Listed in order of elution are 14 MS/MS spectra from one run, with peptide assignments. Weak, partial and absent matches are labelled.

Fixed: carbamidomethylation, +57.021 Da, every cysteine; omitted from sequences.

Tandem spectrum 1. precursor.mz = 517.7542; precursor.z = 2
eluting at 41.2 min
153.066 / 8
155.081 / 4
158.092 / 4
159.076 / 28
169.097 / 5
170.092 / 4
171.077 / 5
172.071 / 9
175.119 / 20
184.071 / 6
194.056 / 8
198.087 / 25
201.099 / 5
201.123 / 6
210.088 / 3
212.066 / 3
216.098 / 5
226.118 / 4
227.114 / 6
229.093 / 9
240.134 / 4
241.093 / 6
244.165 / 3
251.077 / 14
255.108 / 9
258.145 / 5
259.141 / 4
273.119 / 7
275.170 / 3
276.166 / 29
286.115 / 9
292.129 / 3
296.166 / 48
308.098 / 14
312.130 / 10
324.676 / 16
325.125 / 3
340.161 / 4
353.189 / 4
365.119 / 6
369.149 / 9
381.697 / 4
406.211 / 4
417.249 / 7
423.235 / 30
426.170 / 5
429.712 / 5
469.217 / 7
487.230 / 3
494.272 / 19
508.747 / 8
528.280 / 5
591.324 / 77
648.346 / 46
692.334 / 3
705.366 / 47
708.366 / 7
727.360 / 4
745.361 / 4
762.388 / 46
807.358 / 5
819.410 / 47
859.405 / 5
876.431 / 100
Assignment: GTGGGGGPAFTR
Estimated confidence: firm, 99%
Other candidates: none in contention
Formula: C43H67N15O15
Monoisotopic mass: 1033.4941 Da
Share of listed intensity explained: 74%
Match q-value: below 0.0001
Explained peaks:
  876.431 y10
  591.324 y5
  705.366 y7
  819.410 y9
  648.346 y6
  762.388 y8
  423.235 y3
  276.166 y2
  159.076 b2
  198.087 b3-H2O
  175.119 y1
  494.272 y4
  324.676 y6^2+
  312.130 b5-H2O
  172.071 int(GGG)
  229.093 int(GGGG)
  369.149 b6-H2O
  255.108 b4-H2O
  508.747 prec-H2O^2+
  273.119 b4
  426.170 b7-H2O
  216.098 b3
  429.712 y10-H2O^2+
  169.097 int(PA)
  859.405 y10-NH3
  158.092 y1-NH3
  381.697 y8^2+
  406.211 y3-NH3
  226.118 int(GPA)
  353.189 y7^2+
  259.141 y2-NH3
  745.361 y8-NH3
  155.081 int(GP)

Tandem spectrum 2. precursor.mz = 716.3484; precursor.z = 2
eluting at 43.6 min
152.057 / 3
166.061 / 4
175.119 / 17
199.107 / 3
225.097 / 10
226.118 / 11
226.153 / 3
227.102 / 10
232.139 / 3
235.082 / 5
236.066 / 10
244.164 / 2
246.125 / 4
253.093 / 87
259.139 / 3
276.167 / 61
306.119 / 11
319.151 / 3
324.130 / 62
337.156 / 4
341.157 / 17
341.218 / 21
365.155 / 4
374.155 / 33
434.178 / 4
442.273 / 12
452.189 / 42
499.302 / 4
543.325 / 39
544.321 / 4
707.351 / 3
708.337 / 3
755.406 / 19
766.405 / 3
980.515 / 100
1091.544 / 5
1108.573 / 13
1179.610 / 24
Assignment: DHAQPQPDTPGLR
Estimated confidence: firm, 99%
Other candidates: none in contention
Formula: C60H94N20O21
Monoisotopic mass: 1430.6902 Da
Share of listed intensity explained: 70%
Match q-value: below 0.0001
Explained peaks:
  980.515 y9
  253.093 b2
  324.130 b3
  452.189 b4
  543.325 y5
  1179.610 y11
  755.406 y7
  175.119 y1
  1108.573 y10
  442.273 y4
  226.118 int(QP)
  306.119 b3-H2O
  225.097 a2
  1091.544 y10-NH3
  235.082 b2-H2O
  434.178 b4-H2O
  707.351 prec-H2O^2+
  199.107 int(TP)

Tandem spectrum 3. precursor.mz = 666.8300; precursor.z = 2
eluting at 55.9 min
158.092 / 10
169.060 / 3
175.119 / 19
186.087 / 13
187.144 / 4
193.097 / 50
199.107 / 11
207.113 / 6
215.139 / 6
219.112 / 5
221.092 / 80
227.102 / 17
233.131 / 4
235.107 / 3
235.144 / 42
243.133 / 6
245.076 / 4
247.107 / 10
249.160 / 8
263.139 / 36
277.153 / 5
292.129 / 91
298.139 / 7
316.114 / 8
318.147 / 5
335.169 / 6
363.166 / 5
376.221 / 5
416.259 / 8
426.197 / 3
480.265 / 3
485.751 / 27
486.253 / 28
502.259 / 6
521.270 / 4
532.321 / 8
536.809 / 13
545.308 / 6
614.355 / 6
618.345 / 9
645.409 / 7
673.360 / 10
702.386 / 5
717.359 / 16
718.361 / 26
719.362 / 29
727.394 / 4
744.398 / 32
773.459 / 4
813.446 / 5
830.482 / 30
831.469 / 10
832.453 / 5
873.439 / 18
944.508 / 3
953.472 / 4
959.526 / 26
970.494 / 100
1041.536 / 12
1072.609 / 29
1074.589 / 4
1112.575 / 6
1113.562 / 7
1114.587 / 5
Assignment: GYAAPEAQEQLR
Estimated confidence: firm, 99%
Other candidates: none in contention
Formula: C57H89N17O20
Monoisotopic mass: 1331.6470 Da
Share of listed intensity explained: 57%
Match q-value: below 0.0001
Explained peaks:
  970.494 y8
  292.129 b3
  221.092 b2
  193.097 a2
  744.398 y6
  486.253 y8^2+ iso1
  485.751 y8^2+
  175.119 y1
  873.439 y7
  227.102 int(PE)
  1041.536 y9
  199.107 int(PE-CO)
  158.092 y1-NH3
  673.360 y5
  416.259 y3
  298.139 int(APE)
  335.169 a4
  207.113 int(YA-CO)
  1112.575 y10
  545.308 y4
  363.166 b4
  953.472 y8-NH3
  521.270 y9^2+
  235.107 int(YA)
  426.197 int(PEAQ)

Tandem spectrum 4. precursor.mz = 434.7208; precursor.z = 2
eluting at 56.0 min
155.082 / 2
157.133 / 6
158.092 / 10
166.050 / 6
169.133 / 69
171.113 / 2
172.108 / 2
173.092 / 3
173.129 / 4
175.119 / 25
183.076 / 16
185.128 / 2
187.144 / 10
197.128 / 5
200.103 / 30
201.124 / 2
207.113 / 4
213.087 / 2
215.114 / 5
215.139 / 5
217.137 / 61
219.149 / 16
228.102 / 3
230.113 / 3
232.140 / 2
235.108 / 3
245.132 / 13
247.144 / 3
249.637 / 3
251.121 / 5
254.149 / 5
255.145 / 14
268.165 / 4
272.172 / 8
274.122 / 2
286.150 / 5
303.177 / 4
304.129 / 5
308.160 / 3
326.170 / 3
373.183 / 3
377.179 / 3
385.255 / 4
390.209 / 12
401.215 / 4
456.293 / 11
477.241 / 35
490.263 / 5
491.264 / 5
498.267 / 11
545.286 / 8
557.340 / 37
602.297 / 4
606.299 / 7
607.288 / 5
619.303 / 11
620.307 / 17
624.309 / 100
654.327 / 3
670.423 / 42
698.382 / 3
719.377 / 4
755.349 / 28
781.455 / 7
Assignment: IMFSSAGR
Estimated confidence: firm, 99%
Other candidates: none in contention
Formula: C37H61N11O11S
Monoisotopic mass: 867.4273 Da
Share of listed intensity explained: 43%
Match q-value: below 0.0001
Explained peaks:
  624.309 y6
  217.137 a2
  477.241 y5
  755.349 y7
  175.119 y1
  245.132 b2
  390.209 y4
  158.092 y1-NH3
  606.299 y6-H2O
  607.288 y6-NH3
  215.114 y2-NH3
  286.150 y3-NH3
  303.177 y3
  207.113 int(FS-CO)
  235.108 int(FS)
  373.183 y4-NH3
  232.140 y2

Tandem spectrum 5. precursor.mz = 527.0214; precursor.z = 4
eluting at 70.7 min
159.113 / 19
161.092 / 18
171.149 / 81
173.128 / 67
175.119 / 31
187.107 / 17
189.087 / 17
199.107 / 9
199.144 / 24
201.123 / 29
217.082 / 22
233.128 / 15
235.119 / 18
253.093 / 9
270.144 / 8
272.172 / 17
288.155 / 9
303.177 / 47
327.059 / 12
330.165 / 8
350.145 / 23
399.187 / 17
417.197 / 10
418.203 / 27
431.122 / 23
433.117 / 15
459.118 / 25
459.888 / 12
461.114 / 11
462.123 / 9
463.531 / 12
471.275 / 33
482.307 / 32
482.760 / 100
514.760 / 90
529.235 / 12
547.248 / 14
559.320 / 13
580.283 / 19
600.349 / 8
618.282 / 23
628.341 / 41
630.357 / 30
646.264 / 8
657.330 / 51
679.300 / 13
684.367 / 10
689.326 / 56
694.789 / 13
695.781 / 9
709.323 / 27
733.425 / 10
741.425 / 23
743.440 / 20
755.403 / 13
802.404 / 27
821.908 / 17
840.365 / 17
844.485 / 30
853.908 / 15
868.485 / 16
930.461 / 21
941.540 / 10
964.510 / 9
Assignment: VVSISELPHDPQPRPM(ox)MR
Estimated confidence: tentative, 50%
Other candidates: VVSISELPHDPQPRPMM(ox)R [tentative, 40%]
Explained peaks, taking the likeliest candidate:
  482.760 y8-CH4SO^2+
  514.760 y8^2+
  171.149 a2
  689.326 y11^2+
  657.330 y11-CH4SO^2+
  175.119 y1
  199.144 b2
  350.145 int(PHD)
  821.908 y14-CH4SO^2+
  853.908 y14^2+
  459.888 y11^3+
  417.197 int(SISE)
  288.155 int(SIS)
  964.510 y8-CH4SO
  270.144 int(SIS-H2O)
  330.165 int(ISE)
Probable co-eluting peptide: IPTIATSVPR (2+, m/z 527.82): y2 272.172, y5 559.320, y6 630.357, y7 743.440, y8 844.485, y9 941.540

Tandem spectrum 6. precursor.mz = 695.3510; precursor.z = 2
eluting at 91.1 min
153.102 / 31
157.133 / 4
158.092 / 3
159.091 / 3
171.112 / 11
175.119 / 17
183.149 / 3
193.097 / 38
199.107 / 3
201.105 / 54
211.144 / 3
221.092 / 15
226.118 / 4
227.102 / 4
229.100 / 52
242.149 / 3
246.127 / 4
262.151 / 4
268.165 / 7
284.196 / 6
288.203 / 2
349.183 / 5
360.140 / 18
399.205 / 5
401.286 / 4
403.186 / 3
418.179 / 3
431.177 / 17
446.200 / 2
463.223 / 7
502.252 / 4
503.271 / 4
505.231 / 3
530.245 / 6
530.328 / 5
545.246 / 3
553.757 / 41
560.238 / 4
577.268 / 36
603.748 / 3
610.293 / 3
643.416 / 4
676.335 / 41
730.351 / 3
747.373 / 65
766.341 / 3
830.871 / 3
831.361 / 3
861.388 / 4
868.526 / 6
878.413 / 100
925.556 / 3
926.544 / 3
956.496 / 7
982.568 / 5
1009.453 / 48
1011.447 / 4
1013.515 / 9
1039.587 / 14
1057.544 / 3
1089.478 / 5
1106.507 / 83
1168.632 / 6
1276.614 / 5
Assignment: LGLPMMAVNNSSR
Estimated confidence: firm, 99%
Other candidates: none in contention
Formula: C57H100N18O18S2
Monoisotopic mass: 1388.6904 Da
Share of listed intensity explained: 80%
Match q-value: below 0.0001
Explained peaks:
  878.413 y8
  1106.507 y10
  747.373 y7
  201.105 int(PM-CO)
  229.100 int(PM)
  1009.453 y9
  676.335 y6
  553.757 y10^2+
  577.268 y5
  153.102 b2-H2O
  360.140 int(PMM)
  175.119 y1
  431.177 int(PMMA)
  171.112 b2
  463.223 y4
  268.165 int(GLP)
  530.245 int(PMMAV)
  284.196 b3
  349.183 y3
  399.205 int(GLPM)
  1276.614 y12
  1089.478 y10-NH3
  560.238 y5-NH3
  861.388 y8-NH3
  262.151 y2
  211.144 int(LP)
  545.246 y10-NH3^2+
  158.092 y1-NH3
  730.351 y7-NH3
  183.149 int(LP-CO)
  610.293 y11^2+
  505.231 y9^2+
  446.200 y4-NH3

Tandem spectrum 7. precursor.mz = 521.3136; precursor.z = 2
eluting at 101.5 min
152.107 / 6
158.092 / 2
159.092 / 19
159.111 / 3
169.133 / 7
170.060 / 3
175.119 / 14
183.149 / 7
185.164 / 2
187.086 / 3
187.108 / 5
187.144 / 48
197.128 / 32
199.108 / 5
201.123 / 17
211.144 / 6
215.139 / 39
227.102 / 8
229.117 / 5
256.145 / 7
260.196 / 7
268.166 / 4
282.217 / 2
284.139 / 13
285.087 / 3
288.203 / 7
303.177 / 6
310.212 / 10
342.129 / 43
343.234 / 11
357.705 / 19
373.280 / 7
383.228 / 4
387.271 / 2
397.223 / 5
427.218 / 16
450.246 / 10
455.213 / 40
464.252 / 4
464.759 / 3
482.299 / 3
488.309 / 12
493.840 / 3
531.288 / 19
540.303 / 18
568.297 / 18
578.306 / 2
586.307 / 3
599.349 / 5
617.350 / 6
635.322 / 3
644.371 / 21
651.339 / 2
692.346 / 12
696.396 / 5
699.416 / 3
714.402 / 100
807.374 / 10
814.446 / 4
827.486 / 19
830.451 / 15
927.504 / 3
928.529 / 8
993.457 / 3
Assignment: LTIPEDLLK
Estimated confidence: firm, 99%
Other candidates: none in contention
Formula: C48H84N10O15
Monoisotopic mass: 1040.6118 Da
Share of listed intensity explained: 62%
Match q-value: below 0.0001
Explained peaks:
  714.402 y6
  187.144 a2
  342.129 int(PED)
  455.213 int(IPED)
  215.139 b2
  197.128 b2-H2O
  357.705 y6^2+
  827.486 y7
  568.297 int(PEDLL)
  201.123 int(DL-CO)
  488.309 y4
  310.212 b3-H2O
  928.529 y8
  227.102 int(PE)
  373.280 y3
  183.149 int(IP-CO)
  260.196 y2
  617.350 y5
  211.144 int(IP)
  229.117 int(DL)
  696.396 y6-H2O
  199.108 int(PE-CO)
  651.339 b6-H2O
Probable co-eluting peptide: TLVSVAWDGGQFGAR (3+, m/z 521.94): y1 175.119, y3 303.177, y4 450.246, y5 578.306, y6 635.322, y7 692.346, y8 807.374, y9 993.457

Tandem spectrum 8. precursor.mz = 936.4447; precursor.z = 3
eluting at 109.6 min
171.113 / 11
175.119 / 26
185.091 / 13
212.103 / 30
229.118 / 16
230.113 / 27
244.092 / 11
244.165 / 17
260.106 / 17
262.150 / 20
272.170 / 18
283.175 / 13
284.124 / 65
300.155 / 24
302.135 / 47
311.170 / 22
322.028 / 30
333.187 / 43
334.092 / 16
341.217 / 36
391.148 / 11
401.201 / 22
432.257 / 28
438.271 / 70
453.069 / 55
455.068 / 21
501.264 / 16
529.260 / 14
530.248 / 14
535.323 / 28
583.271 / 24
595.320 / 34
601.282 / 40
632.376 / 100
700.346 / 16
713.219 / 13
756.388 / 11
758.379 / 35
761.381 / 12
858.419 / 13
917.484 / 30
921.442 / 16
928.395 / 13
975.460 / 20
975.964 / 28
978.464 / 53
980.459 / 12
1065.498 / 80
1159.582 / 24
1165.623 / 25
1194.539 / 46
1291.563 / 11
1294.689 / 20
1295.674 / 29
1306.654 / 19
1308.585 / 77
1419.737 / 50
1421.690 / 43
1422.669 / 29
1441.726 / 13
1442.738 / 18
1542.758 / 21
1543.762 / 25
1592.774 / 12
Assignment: DSVVEAVGTPSSSGLLNESGYYYVASR
Estimated confidence: good, 90%
Other candidates: none in contention
Formula: C122H187N31O45
Monoisotopic mass: 2806.3297 Da
Share of listed intensity explained: 47%
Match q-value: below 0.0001
Explained peaks:
  1065.498 y9
  1308.585 y11
  284.124 b3-H2O
  978.464 y8
  302.135 b3
  1194.539 y10
  333.187 y3
  601.282 b6
  758.379 y6
  595.320 y5
  432.257 y4
  975.964 y18^2+ iso1
  175.119 y1
  300.155 int(VEA)
  583.271 b6-H2O
  401.201 b4
  975.460 y18^2+
  262.150 y2
  700.346 b7
  921.442 y7
  229.118 int(VE)
  530.248 b5
  529.260 int(PSSSGL)
  858.419 b9
  185.091 int(PS)
  1291.563 y11-NH3
  244.092 int(NE)
  171.113 int(AV)
Probable co-eluting peptide: GATVTFEGDITFPPPPPK (2+, m/z 935.98): b3 230.113, y2 244.165, y3 341.217, y4 438.271, y5 535.323, y6 632.376, y11 1165.623, y13 1441.726

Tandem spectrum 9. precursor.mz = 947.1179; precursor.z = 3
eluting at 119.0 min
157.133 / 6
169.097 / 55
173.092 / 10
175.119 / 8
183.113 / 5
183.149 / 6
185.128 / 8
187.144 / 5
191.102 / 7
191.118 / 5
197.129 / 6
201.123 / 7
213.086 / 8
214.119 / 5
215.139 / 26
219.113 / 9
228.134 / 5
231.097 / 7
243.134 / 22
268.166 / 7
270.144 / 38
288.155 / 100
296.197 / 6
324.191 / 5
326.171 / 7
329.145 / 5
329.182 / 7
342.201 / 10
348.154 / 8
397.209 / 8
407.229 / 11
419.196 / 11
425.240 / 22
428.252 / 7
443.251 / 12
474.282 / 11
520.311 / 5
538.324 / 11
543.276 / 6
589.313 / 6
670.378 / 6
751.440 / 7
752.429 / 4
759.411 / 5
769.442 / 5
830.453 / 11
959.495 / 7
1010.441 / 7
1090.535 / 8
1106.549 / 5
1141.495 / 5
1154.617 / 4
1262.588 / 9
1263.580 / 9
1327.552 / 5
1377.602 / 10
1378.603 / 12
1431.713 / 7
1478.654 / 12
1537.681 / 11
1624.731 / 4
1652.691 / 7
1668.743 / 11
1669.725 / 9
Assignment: EIVTLNVDPLGEMGGGIHCATQQMPAT
Estimated confidence: good, 90%
Other candidates: none in contention
Formula: C119H195N33O41S3
Monoisotopic mass: 2838.3350 Da
Share of listed intensity explained: 60%
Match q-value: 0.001
Explained peaks:
  288.155 y3
  169.097 int(PA)
  270.144 y3-H2O
  215.139 a2
  243.134 b2
  425.240 b4-H2O
  443.251 b4
  419.196 y4
  538.324 b5-H2O
  173.092 y2-H2O
  342.201 b3
  397.209 int(PLGE)
  213.086 int(DP)
  329.182 int(TLN)
  428.252 int(VTLN)
  326.171 int(DPL)
  201.123 int(VT)
  191.102 y2
  268.166 int(PLG)
  751.440 b7-H2O
  670.378 b6
  214.119 int(NV)
  183.113 int(VT-H2O)
  324.191 b3-H2O
  329.145 int(NVD)
  769.442 b7
  228.134 int(LN)
Probable co-eluting peptide: ALTETDGDMEAAVDWLR (2+, m/z 946.94): y1 175.119, b2 185.128, y3 474.282, y4 589.313, y6 759.411, y7 830.453, y8 959.495, y9 1090.535, y11 1262.588, y12 1377.602, y13 1478.654

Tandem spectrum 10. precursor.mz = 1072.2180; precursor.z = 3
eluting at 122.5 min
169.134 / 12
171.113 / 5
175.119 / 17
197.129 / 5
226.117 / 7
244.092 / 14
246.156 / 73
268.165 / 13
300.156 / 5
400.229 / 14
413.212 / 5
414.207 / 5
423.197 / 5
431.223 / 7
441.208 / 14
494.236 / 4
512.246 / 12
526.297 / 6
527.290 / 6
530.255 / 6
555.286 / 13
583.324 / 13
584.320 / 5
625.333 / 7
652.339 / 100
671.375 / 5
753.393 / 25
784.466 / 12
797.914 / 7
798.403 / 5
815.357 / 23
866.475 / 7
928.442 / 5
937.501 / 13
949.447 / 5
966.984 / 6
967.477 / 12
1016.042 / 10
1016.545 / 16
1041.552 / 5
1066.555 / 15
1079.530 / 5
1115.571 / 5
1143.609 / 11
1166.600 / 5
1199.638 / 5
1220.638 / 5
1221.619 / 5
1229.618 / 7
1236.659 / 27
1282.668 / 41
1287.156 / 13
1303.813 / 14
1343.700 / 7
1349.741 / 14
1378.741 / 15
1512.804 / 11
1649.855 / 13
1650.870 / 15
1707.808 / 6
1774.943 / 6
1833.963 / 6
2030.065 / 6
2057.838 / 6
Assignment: GSSGGLALDQNGQPVALHYLGLEALTPPPDAR
Estimated confidence: good, 90%
Other candidates: none in contention
Formula: C141H224N40O46
Monoisotopic mass: 3213.6418 Da
Share of listed intensity explained: 57%
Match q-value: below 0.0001
Explained peaks:
  652.339 y6
  246.156 y2
  1236.659 y12
  753.393 y7
  175.119 y1
  1650.870 y15 iso1
  1066.555 y10
  441.208 b6-H2O
  1349.741 y13
  244.092 int(DQ)
  937.501 y9
  1649.855 y15
  268.165 int(PVA)
  555.286 y5
  512.246 b7-H2O
  169.134 int(PV-CO)
  1512.804 y14
  625.333 b8-H2O
  866.475 y8
  226.117 int(QP)
  1833.963 y17
  530.255 b7
  1220.638 y23-NH3^2+
  300.156 int(ALD)
  197.129 int(PV)
  171.113 int(GL)

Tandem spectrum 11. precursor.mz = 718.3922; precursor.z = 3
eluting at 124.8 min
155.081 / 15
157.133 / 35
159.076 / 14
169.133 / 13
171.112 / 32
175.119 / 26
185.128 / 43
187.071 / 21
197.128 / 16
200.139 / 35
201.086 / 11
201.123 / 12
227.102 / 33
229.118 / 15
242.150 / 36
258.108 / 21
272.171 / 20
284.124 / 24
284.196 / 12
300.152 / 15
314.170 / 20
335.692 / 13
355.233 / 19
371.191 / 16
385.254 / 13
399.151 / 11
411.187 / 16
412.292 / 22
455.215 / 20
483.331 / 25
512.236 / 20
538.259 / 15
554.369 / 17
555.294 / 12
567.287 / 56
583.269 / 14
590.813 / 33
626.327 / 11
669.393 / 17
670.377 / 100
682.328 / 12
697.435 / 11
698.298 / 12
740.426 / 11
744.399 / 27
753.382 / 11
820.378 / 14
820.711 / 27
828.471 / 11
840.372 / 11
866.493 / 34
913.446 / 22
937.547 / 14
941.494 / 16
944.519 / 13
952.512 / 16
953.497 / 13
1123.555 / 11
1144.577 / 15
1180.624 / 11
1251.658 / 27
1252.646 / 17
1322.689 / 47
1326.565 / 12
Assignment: AIATLAADPERAAGMAAAARVR
Estimated confidence: good, 90%
Other candidates: none in contention
Formula: C90H157N31O28S
Monoisotopic mass: 2152.1535 Da
Share of listed intensity explained: 16%
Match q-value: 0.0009
Explained peaks:
  185.128 b2
  157.133 a2
  590.813 b12^2+
  1251.658 b13
  175.119 y1
  953.497 b10
  555.294 b11^2+
  626.327 b13^2+
  1180.624 b12
Probable co-eluting peptide: AVALQADLLDEGQMQALLPR (3+, m/z 718.05): b2 171.112, b3 242.150, y2 272.171, b4 355.233, y3 385.254, y6 697.435, y7 828.471

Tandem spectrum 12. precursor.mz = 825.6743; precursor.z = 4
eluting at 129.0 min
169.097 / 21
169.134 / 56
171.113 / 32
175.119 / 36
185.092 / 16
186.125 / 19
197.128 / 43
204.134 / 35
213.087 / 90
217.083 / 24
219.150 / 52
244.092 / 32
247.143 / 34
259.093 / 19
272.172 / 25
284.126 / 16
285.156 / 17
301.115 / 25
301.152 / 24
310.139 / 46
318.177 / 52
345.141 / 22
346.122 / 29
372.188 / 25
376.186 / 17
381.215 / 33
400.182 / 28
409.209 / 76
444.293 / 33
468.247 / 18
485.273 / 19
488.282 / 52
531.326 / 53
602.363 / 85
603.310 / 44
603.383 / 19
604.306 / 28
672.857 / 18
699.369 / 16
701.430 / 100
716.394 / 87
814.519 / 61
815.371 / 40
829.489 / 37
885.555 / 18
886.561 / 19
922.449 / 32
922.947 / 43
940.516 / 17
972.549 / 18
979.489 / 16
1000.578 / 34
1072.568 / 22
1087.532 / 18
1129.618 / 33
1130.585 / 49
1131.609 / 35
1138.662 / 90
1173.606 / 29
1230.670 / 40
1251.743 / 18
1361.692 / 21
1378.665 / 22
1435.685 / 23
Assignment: AVPDPVPAPGELREGVEGADGLTDQLLDGLNGK
Estimated confidence: good, 90%
Other candidates: none in contention
Formula: C142H231N39O51
Monoisotopic mass: 3298.6681 Da
Share of listed intensity explained: 19%
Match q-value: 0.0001
Explained peaks:
  716.394 y7
  318.177 y3
  488.282 y5
  603.310 y6
  204.134 y2
  171.113 b2
  1173.606 y11
  301.152 y3-NH3
  1072.568 y10
  186.125 y2-H2O
  940.516 y9-NH3
  699.369 y7-NH3
Probable co-eluting peptide: FVEAGKLDGAAAITEDALVASGLVR (3+, m/z 825.11): y1 175.119, b2 247.143, b3 376.186, y4 444.293, y5 531.326, y6 602.363, y7 701.430, y8 814.519, y9 885.555, y10 1000.578, y11 1129.618, b12 1130.585, y12 1230.670

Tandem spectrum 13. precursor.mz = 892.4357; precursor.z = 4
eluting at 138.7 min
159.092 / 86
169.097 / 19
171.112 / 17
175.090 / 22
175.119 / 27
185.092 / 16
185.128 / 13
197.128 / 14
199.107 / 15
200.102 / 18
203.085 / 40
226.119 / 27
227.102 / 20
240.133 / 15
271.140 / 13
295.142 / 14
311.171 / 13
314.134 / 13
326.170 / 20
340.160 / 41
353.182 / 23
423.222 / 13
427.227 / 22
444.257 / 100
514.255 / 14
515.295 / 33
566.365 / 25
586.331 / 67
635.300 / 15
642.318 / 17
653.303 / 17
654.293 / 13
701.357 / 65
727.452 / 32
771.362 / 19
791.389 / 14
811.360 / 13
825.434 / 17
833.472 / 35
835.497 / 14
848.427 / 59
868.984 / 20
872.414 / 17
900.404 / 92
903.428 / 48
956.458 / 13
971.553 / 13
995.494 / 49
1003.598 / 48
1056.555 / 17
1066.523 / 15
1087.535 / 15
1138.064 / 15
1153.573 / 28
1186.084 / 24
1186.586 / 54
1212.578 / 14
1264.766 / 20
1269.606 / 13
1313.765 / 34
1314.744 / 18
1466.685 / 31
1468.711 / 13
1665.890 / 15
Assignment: IASALDSLGIDYIEGGWPGANPTDSAFFDAAPATR
Estimated confidence: good, 90%
Other candidates: none in contention
Formula: C160H236N40O53
Monoisotopic mass: 3565.7001 Da
Share of listed intensity explained: 45%
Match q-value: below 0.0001
Explained peaks:
  444.257 y4
  159.092 W immonium
  586.331 y6
  701.357 y7
  848.427 y8
  995.494 y9
  903.428 y18^2+
  340.160 int(PGAN)
  515.295 y5
  1466.685 y14
  1153.573 y11
  175.119 y1
  226.119 int(PGA)
  427.227 y4-NH3
  1056.555 b11
  240.133 int(AAP)
  1066.523 y10
  311.171 int(AAPA)
  185.128 b2
  314.134 int(PTD)

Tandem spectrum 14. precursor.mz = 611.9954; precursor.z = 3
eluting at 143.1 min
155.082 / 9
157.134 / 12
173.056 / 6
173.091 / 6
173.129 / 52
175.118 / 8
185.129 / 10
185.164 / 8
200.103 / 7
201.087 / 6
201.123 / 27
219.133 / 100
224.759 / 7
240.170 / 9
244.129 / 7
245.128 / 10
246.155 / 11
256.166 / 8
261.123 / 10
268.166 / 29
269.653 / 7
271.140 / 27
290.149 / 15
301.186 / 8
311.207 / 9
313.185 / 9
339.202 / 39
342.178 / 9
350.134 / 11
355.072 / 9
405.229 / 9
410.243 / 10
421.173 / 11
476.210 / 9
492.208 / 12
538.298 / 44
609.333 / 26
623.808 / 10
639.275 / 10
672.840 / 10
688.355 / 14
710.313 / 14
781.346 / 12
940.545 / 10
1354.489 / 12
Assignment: AAFADYAALPGLAAQALSI
Estimated confidence: good, 90%
Other candidates: none in contention
Formula: C85H132N20O25
Monoisotopic mass: 1832.9672 Da
Share of listed intensity explained: 55%
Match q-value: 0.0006
Explained peaks:
  219.133 y2
  538.298 int(PGLAAQ)
  339.202 int(ALPG)
  268.166 int(LPG)
  201.123 y2-H2O
  271.140 int(AAQ)
  290.149 b3
  710.313 b7
  781.346 b8
  421.173 int(ADYA)
  350.134 int(ADY)
  940.545 y10
  639.275 b6
  476.210 b5
  342.178 int(AAQA)
  313.185 int(QAL)
  256.166 int(AAL)

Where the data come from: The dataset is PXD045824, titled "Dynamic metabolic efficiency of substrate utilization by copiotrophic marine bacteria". Species in the dataset: Alteromonas macleodii and Ruegeria pomeroyi DSS-3. Two copiotrophic marine bacteria, Ruegeria pomeroyi DSS-3 and Alteromonas macleodii MIT1002, were grown in batch culture on glucose, acetate, or both at equal carbon equivalents. Growth, uptake, respiration and gene and protein expression were followed through the growth cycle to understand determinants of bacterial growth and carbon use efficiency. Proteomes of biological triplicates were measured by label-free LC-MS/MS. Recorded for this sample: strain: DSS-3; material: cells; medium: acetate. The protein sample was treated with trypsin for digestion. Note that the instrument was Orbitrap Fusion.